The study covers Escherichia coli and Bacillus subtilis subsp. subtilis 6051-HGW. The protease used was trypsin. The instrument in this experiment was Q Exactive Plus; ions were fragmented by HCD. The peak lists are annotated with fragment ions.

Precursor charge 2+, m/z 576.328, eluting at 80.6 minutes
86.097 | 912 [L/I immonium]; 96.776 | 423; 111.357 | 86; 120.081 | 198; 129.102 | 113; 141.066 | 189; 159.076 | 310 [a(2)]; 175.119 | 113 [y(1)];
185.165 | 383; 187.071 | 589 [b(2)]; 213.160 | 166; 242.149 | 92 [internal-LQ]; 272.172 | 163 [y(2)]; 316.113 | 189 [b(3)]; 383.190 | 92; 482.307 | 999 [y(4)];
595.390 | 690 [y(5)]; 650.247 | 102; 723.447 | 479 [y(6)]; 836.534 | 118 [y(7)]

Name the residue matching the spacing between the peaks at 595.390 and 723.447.
Spacing 128.057 -> glutamine (Q), residue mass 128.059.

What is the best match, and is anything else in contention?
GEELQLPLPR
Confidence: good
Lower-ranked matches: none

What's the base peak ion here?
The ion y(4) accounts for m/z 482.307: the last 4 residues (PLPR), charge 1+.